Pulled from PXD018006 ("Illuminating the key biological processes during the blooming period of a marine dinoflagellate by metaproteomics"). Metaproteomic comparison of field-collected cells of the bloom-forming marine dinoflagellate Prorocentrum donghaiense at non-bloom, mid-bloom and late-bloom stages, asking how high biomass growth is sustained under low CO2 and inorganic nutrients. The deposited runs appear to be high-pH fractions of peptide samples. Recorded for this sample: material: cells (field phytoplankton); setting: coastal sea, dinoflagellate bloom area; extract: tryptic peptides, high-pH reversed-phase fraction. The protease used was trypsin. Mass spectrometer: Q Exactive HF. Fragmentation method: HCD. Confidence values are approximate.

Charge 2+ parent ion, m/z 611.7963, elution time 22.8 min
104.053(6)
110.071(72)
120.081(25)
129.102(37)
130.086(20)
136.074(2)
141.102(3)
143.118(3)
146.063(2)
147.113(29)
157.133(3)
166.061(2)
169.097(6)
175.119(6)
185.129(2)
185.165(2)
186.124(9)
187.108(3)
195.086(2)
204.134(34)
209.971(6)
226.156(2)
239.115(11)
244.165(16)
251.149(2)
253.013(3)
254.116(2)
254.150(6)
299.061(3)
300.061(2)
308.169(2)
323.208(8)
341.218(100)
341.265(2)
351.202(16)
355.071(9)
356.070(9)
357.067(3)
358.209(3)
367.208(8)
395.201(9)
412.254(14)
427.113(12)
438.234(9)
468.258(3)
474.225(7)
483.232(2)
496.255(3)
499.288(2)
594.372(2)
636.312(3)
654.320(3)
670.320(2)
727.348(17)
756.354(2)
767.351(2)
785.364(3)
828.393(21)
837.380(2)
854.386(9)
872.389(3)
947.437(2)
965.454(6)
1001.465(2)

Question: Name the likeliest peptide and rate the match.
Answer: SGIHTGTMSFGK
Confidence: 99%
Next best: none found

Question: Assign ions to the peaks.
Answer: y1 (147.113), y2 (204.134), y3 (351.202), y4 (438.234), y6 (670.320), y7 (727.348), y8 (828.393), y9 (965.454), y9++ (483.232), b4 (395.201), b5 (496.255), b7 (654.320), b8 (785.364), b9 (872.389), y1-H2O (129.102), y1-NH3 (130.086), y2-H2O (186.124), y2-NH3 (187.108), y9-H2O (947.437), y9-H2O++ (474.225), b7-H2O (636.312), b8-H2O (767.351), b9-H2O (854.386), b10-H2O (1001.465), a4 (367.208), a5 (468.258), internal HT (239.115), internal IH (251.149), internal GIH (308.169), Imm-M (104.053), Imm-H (110.071), Imm-F (120.081)

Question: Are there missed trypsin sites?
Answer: Missed cleavages: none.

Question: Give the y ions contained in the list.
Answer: y1, y2, y3, y4, y6, y7, y8 and y9.